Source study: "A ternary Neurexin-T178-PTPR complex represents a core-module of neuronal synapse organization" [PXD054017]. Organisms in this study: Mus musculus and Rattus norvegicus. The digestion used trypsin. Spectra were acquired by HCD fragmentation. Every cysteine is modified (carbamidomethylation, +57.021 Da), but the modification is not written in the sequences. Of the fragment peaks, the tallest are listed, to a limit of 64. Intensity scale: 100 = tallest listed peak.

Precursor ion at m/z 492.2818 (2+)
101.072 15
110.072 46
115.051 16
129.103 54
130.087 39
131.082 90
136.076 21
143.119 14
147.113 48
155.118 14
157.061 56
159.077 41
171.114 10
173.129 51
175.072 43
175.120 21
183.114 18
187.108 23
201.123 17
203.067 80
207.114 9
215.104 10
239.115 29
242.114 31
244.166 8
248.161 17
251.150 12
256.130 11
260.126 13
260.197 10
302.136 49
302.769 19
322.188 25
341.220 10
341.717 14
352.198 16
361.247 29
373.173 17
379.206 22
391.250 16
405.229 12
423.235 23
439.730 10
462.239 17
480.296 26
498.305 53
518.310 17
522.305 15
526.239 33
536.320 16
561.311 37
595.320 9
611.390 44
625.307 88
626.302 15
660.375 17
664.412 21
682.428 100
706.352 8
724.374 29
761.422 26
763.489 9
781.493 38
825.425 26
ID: SDVAIHTLK (prob. 99%)
Mods: none | Monoisotopic mass: 982.5447 Da | Error: +4.4 ppm | Intensity explained: 51% | Bond coverage: 7 of 8 | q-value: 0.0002 | Source protein: T-cell immunomodulatory protein (Itfg1, Q8R4E1) | Protein positions: 420-428 | Taxon: Rattus norvegicus | Measured neutral mass: 982.549 Da | Order not shown by the fragments: S1-D2
Assignments:
m/z 147.113: y1
m/z 260.197: y2
m/z 361.247: y3
m/z 498.305: y4
m/z 611.390: y5
m/z 682.428: y6
m/z 341.717: y6++
m/z 781.493: y7
m/z 391.250: y7++
m/z 203.067: b2
m/z 302.136: b3
m/z 373.173: b4
m/z 129.103: y1-H2O
m/z 130.087: y1-NH3
m/z 480.296: y4-H2O
m/z 664.412: y6-H2O
m/z 763.489: y7-H2O
m/z 706.352: b7-H2O
m/z 175.072: a2
m/z 143.119: internal VA-CO
m/z 171.114: internal VA
m/z 187.108: internal DV-CO
m/z 215.104: internal DV
m/z 239.115: internal HT
m/z 251.150: internal IH
m/z 322.188: internal AIH
m/z 352.198: internal IHT
m/z 423.235: internal AIHT
m/z 110.072: Imm-H
Likely interfering peptide: SATVVM(ox)MTK (2+), giving b2 159.077, y2 248.161, b3 260.126, y3 379.206, y4 526.239, y5 625.307, y6 724.374, y7 825.425